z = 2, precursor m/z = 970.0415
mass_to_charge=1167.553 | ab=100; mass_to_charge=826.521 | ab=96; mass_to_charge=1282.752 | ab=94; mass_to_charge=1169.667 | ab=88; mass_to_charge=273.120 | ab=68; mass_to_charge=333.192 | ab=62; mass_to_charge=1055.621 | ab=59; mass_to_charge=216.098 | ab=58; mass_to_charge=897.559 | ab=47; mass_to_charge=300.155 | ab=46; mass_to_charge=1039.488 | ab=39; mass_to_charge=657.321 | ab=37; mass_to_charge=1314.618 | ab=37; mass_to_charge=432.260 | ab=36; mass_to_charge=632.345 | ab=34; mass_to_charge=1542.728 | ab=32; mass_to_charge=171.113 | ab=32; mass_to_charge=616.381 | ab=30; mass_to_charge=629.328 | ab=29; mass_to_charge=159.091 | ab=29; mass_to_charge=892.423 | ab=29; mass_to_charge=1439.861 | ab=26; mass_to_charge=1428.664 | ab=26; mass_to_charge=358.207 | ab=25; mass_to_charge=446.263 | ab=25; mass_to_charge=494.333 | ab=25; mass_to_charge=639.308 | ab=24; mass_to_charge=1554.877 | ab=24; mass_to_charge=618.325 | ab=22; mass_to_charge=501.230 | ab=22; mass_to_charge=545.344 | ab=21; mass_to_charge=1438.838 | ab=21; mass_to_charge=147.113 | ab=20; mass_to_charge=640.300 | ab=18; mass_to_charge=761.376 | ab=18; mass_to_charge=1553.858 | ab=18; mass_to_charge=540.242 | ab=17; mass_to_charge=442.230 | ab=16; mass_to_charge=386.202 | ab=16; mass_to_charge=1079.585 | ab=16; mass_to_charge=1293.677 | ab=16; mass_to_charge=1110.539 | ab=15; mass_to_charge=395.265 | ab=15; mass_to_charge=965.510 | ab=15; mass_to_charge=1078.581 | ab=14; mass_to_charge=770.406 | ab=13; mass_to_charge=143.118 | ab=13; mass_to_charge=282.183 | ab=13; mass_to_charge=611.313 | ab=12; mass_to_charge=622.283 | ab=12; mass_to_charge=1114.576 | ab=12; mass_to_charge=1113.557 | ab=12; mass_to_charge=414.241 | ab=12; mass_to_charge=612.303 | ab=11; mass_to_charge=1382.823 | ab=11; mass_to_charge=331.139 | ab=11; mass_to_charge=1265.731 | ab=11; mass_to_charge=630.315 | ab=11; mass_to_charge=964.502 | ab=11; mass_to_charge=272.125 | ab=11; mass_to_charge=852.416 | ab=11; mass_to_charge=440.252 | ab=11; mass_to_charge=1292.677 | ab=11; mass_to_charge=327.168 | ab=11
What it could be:
1. SQGLN[+0.9840]GVLNSAAPIALVWK (confidence 99%)
Formula: C88H143N23O26 | Matched intensity: 61% | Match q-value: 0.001 | Source protein: Membrane protein insertase YidC (yidC, F0RH16) | Location: 200-218 | Organism: Cellulophaga lytica
Identified fragments:
int. GL-28 143.118
y1 147.113
immonium W 159.091
int. GL 171.113
b2 216.098
int. N[+0.9840]GV 272.125
b3 273.120
int. API 282.183
int. SAAP 327.168
y2 333.192
a4 358.207
b4 386.202
int. PIAL 395.265
y3 432.260
int. PIALV 494.333
b5 501.230
b6-18 540.242
y4 545.344
y5 616.381
a7 629.328
b7-18 639.308
b7-17 640.300
b7 657.321
b8 770.406
y7 826.521
y8 897.559
y10 1055.621
b12 1113.557
y11 1169.667
y12-17 1265.731
y12 1282.752
y14 1438.838
y15 1553.858

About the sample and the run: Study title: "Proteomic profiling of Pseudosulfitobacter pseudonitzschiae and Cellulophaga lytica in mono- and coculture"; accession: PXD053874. Species listed for the study: Cellulophaga lytica and Pseudosulfitobacter pseudonitzschiae. Enzymatic digestion was performed using trypsin. The fragmentation method was HCD, and the measurements were made on Orbitrap Exploris 480.